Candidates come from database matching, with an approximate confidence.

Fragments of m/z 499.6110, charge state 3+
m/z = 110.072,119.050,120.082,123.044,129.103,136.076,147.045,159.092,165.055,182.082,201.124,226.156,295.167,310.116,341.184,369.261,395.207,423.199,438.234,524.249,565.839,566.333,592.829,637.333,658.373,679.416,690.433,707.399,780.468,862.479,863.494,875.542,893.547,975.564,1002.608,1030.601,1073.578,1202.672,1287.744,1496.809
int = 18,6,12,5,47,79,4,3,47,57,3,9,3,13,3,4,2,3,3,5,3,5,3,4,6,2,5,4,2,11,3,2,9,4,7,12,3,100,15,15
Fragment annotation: 182.082 is y1; 295.167 is y2; 341.184 is b3; 438.234 is b4; 566.333 is b5; 679.416 is b6; 780.468 is b7; 893.547 is b8; 1030.601 is b9; 1202.672 is b11; 658.373 is b12++; 875.542 is b8-H2O; 592.829 is b11-H2O++; 1002.608 is a9; 1496.809 is precursor; 226.156 is int(KP); 310.116 is int(HGD); 423.199 is int(IHGD); 690.433 is int(PKLTIH); 110.072 is Imm-H; 136.076 is Imm-Y
Ranking: {"(-17.03)-QTKPKLTIHGDLY": "99%"}
Modifications: cyclisation to pyroglutamate on the N-terminus; Chemical formula: C69H109N17O20; Calculated monoisotopic mass: 1495.8035 Da; Error: +5.1 ppm; Cleavages seen: 9 of 12; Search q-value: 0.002; Species: Homo sapiens; Neutral mass: 1495.811 Da

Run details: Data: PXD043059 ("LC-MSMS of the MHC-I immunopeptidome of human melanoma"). The sample material stems from Homo sapiens. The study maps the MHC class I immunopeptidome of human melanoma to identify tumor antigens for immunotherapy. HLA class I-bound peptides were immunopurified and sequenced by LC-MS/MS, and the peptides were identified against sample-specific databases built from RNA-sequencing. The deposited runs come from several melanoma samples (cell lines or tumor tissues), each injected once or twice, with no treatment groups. Conditions of this sample: extract: MHC class I immunoprecipitated peptides. The peptides were measured without protease digestion. What were the spectra measured on? orbitrap.